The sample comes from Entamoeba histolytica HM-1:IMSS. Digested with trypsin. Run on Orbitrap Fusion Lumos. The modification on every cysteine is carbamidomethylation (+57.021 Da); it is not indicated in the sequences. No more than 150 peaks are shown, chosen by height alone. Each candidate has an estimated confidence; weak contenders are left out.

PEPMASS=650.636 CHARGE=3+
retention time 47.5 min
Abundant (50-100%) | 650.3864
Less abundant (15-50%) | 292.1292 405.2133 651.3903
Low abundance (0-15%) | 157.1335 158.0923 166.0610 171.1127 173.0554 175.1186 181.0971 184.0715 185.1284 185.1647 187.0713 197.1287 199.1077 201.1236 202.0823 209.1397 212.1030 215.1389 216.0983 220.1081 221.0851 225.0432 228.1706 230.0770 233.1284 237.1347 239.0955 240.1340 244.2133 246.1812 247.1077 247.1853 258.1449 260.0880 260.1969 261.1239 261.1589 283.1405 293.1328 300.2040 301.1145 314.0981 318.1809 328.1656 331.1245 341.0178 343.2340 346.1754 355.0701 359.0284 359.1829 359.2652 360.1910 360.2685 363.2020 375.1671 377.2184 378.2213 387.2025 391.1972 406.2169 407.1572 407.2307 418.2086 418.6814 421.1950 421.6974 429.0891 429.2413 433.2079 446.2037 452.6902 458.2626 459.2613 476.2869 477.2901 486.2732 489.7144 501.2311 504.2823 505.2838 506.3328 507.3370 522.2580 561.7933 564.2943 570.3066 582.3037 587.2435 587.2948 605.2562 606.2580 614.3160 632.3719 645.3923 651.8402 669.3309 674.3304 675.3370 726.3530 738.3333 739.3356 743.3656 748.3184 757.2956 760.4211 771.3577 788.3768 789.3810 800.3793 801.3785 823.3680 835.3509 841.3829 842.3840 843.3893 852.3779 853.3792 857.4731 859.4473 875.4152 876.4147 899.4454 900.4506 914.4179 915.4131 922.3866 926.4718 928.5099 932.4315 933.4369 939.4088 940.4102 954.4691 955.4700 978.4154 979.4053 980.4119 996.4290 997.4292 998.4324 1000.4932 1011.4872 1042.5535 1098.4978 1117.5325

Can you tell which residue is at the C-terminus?
K, that is, lysine.

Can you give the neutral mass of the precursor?
Computed: 1948.886 Da. Method: (m/z − 1.00728) × 3.

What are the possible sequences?
VHPTFSGDIGSNSEDM[+15.9949]IK
Est. probability: 99%
Other contenders: -

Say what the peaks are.
  209.1397 a2
  237.1347 b2
  240.1340 internal IGS-H2O
  258.1449 internal IGS
  260.0880 internal SGD
  260.1969 y2
  292.1292 internal FSG
  293.1328 internal FSG iso1
  328.1656 internal PTF-H2O
  331.1245 internal NSE
  343.2340 y3-CH4SO
  346.1754 internal PTF
  407.1572 internal FSGD
  407.2307 y3
  421.1950 b8^2
  421.6974 b8^2 iso1
  433.2079 internal PTFS
  458.2626 y4-CH4SO
  489.7144 y9-H2O^2
  522.2580 y4
  564.2943 b5-H2O
  582.3037 b5
  605.2562 internal PTFSGD
  606.2580 internal PTFSGD iso1
  669.3309 b6
  674.3304 y6-CH4SO
  675.3370 y6-CH4SO iso1
  726.3530 b7
  738.3333 y6
  739.3356 y6 iso1
  788.3768 y7-CH4SO
  789.3810 y7-CH4SO iso1
  823.3680 b8-H2O
  835.3509 y7-NH3
  841.3829 b8
  842.3840 b8 iso1
  843.3893 b8 iso2
  852.3779 y7
  853.3792 y7 iso1
  875.4152 y8-CH4SO
  876.4147 y8-CH4SO iso1
  922.3866 y8-NH3
  926.4718 a9
  932.4315 y9-CH4SO
  933.4369 y9-CH4SO iso1
  939.4088 y8
  940.4102 y8 iso1
  954.4691 b9
  955.4700 b9 iso1
  978.4154 y9-H2O
  979.4053 y9-NH3
  980.4119 y9-NH3 iso1
  996.4290 y9
  997.4292 y9 iso1
  998.4324 y9 iso2
  1011.4872 b10

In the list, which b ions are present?
b2, b5, b6, b7, b8, b9 and b10.